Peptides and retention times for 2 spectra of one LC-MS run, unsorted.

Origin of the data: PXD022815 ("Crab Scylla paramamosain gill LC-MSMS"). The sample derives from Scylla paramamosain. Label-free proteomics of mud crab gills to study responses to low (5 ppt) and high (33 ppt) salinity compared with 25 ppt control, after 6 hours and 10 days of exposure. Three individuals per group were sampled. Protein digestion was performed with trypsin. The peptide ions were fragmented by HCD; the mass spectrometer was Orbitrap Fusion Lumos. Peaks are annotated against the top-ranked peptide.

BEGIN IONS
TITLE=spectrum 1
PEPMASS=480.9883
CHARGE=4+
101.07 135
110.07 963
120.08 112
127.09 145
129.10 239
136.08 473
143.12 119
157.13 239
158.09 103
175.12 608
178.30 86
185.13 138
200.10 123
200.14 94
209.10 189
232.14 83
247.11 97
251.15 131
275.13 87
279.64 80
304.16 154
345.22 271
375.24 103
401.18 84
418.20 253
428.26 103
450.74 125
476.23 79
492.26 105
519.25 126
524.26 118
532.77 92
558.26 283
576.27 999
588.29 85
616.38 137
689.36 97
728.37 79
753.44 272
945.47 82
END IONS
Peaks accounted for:
175.12 → y1 +R
304.16 → y2 +E
418.20 → y3 +N
519.25 → y4 +T
576.27 → y5 +G
689.36 → y6 +I
185.13 → b2 +LA
450.74 → b8^2+
524.26 → b9^2+ +M[+15.9949]
588.29 → b10^2+ +Q
158.09 → y1-NH3
401.18 → y3-NH3
558.26 → y5-H2O
279.64 → y5-H2O^2+
728.37 → y7-H2O
157.13 → a2
200.10 → AQ internal
209.10 → HA internal
251.15 → LH internal
275.13 → HH internal
101.07 → imm Q
110.07 → imm H
Best candidate: LAQELHHAM[+15.9949]QGIGTNER
Est. probability: 0.99
RT (min): 14.3

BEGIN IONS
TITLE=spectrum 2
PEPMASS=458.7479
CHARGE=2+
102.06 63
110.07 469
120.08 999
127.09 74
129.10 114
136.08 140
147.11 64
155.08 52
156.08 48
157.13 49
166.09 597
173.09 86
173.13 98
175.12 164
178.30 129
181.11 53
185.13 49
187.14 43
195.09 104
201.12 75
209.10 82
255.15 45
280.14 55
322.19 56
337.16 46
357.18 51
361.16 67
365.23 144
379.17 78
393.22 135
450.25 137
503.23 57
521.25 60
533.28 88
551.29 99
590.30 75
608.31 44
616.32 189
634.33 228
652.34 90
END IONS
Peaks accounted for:
166.09 → y1 +F
185.13 → b2 +LA
393.22 → b4 +AH
450.25 → b5 +G
551.29 → b6 +T
652.34 → b7 +T
533.28 → b6-H2O
634.33 → b7-H2O
157.13 → a2
365.23 → a4
173.13 → TV-CO internal
181.11 → AH-CO internal
195.09 → HG internal
201.12 → TV internal
209.10 → AH internal
280.14 → AAH internal
337.16 → AAHG internal
110.07 → imm H
120.08 → imm F
Best candidate: LAAHGTTVF
Est. probability: 0.98
RT (min): 21.0